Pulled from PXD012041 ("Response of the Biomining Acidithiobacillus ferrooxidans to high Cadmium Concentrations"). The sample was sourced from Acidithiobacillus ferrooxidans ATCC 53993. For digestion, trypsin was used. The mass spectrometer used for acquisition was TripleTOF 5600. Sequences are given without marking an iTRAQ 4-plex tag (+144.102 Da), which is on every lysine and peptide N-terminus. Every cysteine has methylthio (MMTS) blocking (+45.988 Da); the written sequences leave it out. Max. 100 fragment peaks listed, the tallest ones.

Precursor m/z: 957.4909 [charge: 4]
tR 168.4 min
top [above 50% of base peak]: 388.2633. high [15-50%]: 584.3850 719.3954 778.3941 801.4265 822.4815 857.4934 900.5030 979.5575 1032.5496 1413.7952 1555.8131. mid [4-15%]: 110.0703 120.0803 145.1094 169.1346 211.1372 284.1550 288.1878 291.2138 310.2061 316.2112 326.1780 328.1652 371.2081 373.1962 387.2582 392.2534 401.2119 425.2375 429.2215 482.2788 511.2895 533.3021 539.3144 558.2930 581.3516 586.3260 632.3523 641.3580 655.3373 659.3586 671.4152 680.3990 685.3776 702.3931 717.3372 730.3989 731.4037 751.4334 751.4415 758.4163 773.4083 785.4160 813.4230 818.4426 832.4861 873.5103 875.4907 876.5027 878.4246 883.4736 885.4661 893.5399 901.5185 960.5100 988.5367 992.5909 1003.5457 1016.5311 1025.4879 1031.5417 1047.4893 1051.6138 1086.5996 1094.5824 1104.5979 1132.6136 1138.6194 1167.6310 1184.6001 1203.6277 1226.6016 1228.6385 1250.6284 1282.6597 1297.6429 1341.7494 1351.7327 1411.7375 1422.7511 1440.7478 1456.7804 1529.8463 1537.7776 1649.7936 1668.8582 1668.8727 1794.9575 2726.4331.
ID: VAGRLPLEASGNMDLHNITEAAATGVDFISVGSLTR (fairly high)
Chemical formula: C162[13C]3H272N47[15N]O54S | Intensity explained: 18% | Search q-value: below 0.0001 | Precursor neutral mass: 3825.934 Da | Residues whose order the peaks leave open: V1-M13, H16-N17, T19-A22, T24-V26, S30-V31, G32-L34, T35-R36
Peak identities: immonium H (110.0703); immonium F (120.0803); tag ion (145.1094); y5 (533.3021); y7 (719.3954); b14 2+ (778.3941); y8 (832.4861); b17 2+ (960.5100); y9 (979.5575); y10 (1094.5824); b34 3+ (1184.6001); y24-H2O 2+ (1250.6284); y13 (1351.7327); y14 (1422.7511); b13 (1440.7478); b14-H2O (1537.7776); b14 (1555.8131); b15 (1668.8727); y18 (1794.9575)